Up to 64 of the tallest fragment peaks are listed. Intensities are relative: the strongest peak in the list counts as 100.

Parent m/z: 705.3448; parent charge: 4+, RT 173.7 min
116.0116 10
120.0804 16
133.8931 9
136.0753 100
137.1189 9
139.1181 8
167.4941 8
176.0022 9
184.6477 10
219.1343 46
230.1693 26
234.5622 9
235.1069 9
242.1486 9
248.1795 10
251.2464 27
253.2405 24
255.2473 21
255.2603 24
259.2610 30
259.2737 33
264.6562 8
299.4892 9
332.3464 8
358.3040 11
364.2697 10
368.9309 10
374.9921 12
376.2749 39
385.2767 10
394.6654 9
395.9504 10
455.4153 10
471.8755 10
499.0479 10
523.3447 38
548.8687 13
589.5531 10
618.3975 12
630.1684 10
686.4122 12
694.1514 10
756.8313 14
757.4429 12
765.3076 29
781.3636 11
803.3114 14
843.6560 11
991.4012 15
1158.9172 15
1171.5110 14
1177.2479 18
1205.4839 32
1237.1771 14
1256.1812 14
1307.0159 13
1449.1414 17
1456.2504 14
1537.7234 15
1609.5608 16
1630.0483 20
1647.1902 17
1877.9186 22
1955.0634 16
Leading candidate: [+229.1629]-EMC[+57.0215]DPEVDHIGIMAYAAYFK[+229.1629] (90%)
Molecular formula: C121[13C]8H194N26[15N]2O36S3
Share of listed intensity explained: 31%
Organism: Mytilus galloprovincialis
Precursor neutral mass: 2817.350 Da
Order not fixed by the main ion series: E1-D4, P5-E6, V7-D8, H9-G11, I12-A16
Labelled peaks:
376.2749	y1+
523.3447	y2+
686.4122	y3+
757.4429	y4+
765.3076	b4+
991.4012	b6+
1205.4839	b8+
756.8313	b11++
120.0804	F immonium
136.0753	Y immonium
230.1693	tag ion

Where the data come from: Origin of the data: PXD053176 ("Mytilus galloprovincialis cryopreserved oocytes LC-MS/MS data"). Organism(s): Mytilus galloprovincialis. Sample conditions: material: oocytes; multiplexed conditions: seawater control, DMSO 1.5 M, ethylene glycol 1.5 M, each cryoprotectant with flash freezing or monitored slow freezing; fraction: 5. Cleavage enzyme: trypsin. Mass spectrometer: LTQ Orbitrap Elite.